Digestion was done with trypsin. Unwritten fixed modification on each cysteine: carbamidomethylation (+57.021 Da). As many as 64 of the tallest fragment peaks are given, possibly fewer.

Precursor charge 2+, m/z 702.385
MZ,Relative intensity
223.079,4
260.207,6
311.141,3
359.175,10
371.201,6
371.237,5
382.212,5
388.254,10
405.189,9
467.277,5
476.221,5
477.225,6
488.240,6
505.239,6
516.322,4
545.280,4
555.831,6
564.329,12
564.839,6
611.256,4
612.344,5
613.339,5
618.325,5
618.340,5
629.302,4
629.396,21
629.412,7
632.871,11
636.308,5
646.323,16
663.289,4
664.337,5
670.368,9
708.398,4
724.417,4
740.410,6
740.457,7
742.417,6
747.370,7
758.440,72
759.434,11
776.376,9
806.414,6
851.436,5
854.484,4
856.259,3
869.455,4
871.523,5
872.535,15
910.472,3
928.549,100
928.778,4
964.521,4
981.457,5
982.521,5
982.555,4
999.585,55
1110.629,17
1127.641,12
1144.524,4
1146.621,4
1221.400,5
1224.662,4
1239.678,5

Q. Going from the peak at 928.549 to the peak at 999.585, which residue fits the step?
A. Subtraction gives 71.036, which matches the residue mass of alanine (A) (71.037).

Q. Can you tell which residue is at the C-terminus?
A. K, lysine.

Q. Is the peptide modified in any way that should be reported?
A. No, there is none to report.

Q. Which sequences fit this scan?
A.
1. FEQAGIEIQQIK (confidence 99%)

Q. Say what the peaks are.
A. [(388.254, "y3"), (516.322, "y4"), (629.396, "y5"), (758.440, "y6"), (871.523, "y7"), (928.549, "y8"), (999.585, "y9"), (1127.641, "y10"), (564.329, "y10++"), (476.221, "b4"), (646.323, "b6"), (854.484, "y7-NH3"), (982.555, "y9-NH3"), (1110.629, "y10-NH3"), (1239.678, "y11-NH3"), (629.302, "b6-NH3"), (618.325, "a6")]